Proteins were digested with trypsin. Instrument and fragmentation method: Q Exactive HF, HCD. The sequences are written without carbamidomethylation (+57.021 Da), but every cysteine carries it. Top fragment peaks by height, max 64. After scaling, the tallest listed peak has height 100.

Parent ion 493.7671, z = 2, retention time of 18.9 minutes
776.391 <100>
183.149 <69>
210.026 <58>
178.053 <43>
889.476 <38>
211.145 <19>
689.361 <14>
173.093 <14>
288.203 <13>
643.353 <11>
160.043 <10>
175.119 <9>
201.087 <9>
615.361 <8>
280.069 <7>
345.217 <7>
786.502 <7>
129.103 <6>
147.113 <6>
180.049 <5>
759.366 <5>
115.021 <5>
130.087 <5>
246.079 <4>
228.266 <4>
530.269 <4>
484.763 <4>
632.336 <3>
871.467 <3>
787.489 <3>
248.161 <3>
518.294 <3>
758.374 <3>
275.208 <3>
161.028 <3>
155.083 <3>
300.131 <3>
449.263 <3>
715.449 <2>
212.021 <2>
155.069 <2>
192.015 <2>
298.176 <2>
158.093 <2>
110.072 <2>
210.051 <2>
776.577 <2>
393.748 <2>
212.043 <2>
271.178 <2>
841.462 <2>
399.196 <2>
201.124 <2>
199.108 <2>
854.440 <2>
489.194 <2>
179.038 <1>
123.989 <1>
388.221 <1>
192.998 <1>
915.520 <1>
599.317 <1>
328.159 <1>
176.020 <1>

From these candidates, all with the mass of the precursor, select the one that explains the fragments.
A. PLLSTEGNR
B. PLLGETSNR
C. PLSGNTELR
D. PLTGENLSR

C = PLSGNTELR. Matching b and y ions: 4 for A, 4 for B, 9 for C and 4 for D.

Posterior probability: 99%
Peak identities: 175.119 = y(1), 288.203 = y(2), 518.294 = y(4), 632.336 = y(5), 689.361 = y(6), 776.391 = y(7), 889.476 = y(8), 211.145 = b(2), 298.176 = b(3), 158.093 = y(1)-17, 271.178 = y(2)-17, 758.374 = y(7)-18, 759.366 = y(7)-17, 871.467 = y(8)-18, 183.149 = a(2), 484.763 = parent-18^2+, 201.124 = int LS